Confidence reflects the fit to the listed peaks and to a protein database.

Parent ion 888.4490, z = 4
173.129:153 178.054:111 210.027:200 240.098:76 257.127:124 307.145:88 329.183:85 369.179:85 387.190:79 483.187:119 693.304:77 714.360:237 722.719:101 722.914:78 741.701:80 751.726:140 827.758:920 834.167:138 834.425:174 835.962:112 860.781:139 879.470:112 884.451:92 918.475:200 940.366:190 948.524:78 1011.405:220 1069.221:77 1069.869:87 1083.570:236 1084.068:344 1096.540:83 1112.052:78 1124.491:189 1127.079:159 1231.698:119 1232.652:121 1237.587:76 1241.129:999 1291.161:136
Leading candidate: SLQQQDVTAVPMSPSSHSPEGRPPPLLPGGPVC[Carbamidomethyl]K
Match confidence: 0.90
PTMs: carbamidomethylation on C33
Calculated monoisotopic mass: 3549.7708 Da
Matched intensity: 62%
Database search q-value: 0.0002
Source protein: Polyamine deacetylase HDAC10 (HDAC10, Q969S8)
Residues: 356-389
Organism: Homo sapiens
Precursor neutral mass: 3549.767 Da
Peak assignments: y2 = 307.145; y7 = 714.360; y12 = 1231.698; y14^2 = 722.914; y16^2 = 835.962; y17^2 = 879.470; y21^2 = 1083.570; y21^3 = 722.719; y22^2 = 1127.079; y22^3 = 751.726; y24^2 = 1241.129; y24^3 = 827.758; y25^3 = 860.781; y26^3 = 884.451; b3 = 329.183; a2 = 173.129; int(QQ) = 257.127; int(DVTA) = 387.190; y21^2+i = 1084.068

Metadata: Taxonomy: Homo sapiens. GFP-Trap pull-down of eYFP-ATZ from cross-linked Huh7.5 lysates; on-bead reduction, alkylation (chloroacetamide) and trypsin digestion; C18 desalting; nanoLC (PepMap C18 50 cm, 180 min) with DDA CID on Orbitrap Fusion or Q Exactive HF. Conditions of this sample: strain: Huh7.5; material: hepatoma cells; treatment: transfected with eYFP-ATZ; extract: GFP-Trap pull-down of eYFP-ATZ. Cleaved with trypsin. Peptide fragmentation: HCD.